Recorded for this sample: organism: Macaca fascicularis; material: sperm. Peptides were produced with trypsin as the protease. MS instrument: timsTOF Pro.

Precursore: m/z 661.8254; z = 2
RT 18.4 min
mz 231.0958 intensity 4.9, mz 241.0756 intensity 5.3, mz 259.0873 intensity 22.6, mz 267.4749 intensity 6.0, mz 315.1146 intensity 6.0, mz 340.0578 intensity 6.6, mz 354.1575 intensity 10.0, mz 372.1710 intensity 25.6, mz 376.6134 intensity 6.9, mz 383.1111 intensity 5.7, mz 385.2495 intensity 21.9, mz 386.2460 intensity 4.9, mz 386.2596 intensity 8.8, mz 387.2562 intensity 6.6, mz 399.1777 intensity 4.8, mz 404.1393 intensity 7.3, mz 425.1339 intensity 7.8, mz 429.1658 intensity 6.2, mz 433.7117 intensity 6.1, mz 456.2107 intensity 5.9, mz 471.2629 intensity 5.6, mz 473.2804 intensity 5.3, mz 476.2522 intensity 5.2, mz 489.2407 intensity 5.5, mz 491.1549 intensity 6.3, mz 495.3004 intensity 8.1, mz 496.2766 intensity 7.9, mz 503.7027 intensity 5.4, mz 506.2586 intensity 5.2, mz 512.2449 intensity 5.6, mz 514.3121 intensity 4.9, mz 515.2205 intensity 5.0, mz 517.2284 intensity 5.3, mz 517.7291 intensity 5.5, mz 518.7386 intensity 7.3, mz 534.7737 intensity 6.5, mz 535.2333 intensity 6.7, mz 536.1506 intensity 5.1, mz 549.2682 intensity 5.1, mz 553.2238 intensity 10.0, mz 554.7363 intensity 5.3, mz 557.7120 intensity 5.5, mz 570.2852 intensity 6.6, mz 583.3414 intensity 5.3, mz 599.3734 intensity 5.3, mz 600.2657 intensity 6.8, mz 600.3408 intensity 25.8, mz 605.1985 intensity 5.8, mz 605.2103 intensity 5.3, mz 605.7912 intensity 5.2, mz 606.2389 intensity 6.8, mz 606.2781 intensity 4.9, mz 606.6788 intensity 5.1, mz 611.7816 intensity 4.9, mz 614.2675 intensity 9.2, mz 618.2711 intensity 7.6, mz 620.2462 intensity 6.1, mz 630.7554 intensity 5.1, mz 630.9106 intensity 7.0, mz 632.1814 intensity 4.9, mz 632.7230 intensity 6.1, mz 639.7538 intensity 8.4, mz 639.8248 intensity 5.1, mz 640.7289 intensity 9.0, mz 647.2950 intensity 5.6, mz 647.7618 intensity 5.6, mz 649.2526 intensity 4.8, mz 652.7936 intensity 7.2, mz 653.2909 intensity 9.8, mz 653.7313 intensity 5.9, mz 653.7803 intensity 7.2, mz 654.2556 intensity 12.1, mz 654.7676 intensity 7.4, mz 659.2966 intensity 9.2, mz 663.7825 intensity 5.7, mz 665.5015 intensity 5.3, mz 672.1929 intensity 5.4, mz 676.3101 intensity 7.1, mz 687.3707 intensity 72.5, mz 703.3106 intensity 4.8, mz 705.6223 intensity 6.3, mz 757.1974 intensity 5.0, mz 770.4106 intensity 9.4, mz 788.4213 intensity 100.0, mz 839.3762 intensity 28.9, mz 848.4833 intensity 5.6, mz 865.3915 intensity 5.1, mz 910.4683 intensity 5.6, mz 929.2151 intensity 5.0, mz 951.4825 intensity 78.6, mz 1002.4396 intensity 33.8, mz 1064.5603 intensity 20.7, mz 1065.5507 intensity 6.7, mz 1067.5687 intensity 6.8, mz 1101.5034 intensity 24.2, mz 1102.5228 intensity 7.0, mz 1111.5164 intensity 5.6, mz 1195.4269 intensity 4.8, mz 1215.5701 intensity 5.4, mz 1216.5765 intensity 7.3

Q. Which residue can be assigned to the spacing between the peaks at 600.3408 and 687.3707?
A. The separation is 87.0299, consistent with serine (S) at residue mass 87.0320.

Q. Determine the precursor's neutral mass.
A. Neutral mass = 2 × (m/z − 1.00728) = 1321.636 Da.

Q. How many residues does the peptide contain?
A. It has 11 residues.

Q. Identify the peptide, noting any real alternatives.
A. EEIYTSSQPLR 99%

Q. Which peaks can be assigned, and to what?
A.
ion	m/z
y7	788.4213
y8	951.4825
y6	687.3707
y5	600.3408
b3	372.1710
b2	259.0873
y3	385.2495
y9	1064.5603
b3-H2O	354.1575
y7-H2O	770.4106
y4-H2O	495.3004
y4-NH3	496.2766
b5-H2O	618.2711
b4	535.2333
b2-H2O	241.0756
b4-H2O	517.2284
y8++	476.2522
a2	231.0958